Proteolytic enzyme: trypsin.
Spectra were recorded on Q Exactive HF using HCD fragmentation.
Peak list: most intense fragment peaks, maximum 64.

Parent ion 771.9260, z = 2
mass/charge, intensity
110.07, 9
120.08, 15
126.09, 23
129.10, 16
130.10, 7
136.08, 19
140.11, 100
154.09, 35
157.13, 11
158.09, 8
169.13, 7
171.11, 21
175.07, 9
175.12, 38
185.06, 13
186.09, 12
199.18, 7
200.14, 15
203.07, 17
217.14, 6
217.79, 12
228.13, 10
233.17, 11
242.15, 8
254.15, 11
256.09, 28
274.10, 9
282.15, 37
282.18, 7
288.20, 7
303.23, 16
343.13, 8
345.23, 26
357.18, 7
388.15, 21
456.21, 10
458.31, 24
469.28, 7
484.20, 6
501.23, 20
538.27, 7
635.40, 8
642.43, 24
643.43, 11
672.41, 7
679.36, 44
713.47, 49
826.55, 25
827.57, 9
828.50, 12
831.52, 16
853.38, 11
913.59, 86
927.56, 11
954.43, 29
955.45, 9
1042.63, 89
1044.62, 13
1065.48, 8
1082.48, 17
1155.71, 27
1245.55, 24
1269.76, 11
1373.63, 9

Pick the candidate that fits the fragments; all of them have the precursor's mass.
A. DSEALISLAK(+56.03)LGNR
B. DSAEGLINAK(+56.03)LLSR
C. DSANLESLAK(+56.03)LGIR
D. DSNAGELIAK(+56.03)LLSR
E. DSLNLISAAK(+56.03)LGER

The answer is C, DSANLESLAK(+56.03)LGIR.

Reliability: strong
Peak labels: y1 175.12, y2 288.20, y3 345.23, y4 458.31, y5 642.43, y6 713.47, y7 826.55, y8 913.59, y9 1042.63, y10 1155.71, y11 1269.76, b2 203.07, b3 274.10, b4 388.15, b5 501.23, y1-NH3 158.09, b2-H2O 185.06, b3-H2O 256.09, b5-NH3 484.20, a2 175.07, internal-LG 171.11, internal-AN 186.09, internal-NL-CO 200.14, internal-NL 228.13, internal-NLE 357.18